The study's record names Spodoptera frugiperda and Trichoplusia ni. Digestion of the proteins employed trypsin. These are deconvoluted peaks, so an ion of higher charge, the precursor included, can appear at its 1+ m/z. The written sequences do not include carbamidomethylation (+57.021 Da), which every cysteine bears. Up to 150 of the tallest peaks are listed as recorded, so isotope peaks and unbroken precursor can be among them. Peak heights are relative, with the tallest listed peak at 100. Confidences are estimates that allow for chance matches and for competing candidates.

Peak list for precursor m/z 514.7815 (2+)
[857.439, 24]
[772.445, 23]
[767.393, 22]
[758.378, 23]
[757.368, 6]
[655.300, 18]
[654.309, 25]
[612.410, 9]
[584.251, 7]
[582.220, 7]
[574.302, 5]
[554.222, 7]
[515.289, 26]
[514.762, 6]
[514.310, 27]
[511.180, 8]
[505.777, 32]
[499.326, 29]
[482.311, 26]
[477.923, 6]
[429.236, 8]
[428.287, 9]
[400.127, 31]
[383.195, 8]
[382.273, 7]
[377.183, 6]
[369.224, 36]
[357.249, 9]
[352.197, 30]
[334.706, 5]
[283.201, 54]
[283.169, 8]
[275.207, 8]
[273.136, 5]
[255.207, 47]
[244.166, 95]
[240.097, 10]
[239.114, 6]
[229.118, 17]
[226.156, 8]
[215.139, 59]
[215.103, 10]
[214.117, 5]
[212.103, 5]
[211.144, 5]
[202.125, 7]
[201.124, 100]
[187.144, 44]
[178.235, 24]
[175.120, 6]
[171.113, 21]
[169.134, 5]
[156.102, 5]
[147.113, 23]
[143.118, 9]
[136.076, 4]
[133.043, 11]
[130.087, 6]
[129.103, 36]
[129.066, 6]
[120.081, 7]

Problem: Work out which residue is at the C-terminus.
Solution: Lysine (K).

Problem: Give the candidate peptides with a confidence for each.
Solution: QQCLAALPK [0.99]

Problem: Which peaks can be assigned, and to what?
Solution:
244.166 → y2
129.103 → y1-H2O
505.777 → precursor-H2O^2
400.127 → b3-NH3
499.326 → y5
654.309 → b6-H2O
772.445 → y7
147.113 → y1
767.393 → b7-H2O
133.043 → immonium C(cam)
240.097 → b2-NH3
612.410 → y6
357.249 → y3
428.287 → y4
226.156 → y2-H2O
584.251 → b5-NH3
239.114 → b2-H2O
130.087 → y1-NH3

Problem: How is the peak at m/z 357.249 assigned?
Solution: That's y3 at m/z 357.249, in other words the last 3 residues (LPK), charge 1+.

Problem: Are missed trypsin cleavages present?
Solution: No site was missed.

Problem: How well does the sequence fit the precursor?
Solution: m/z calculated: 514.7815. Resulting error: 0.0 ppm.

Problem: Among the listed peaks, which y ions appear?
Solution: y1, y2, y3, y4, y5, y6 and y7.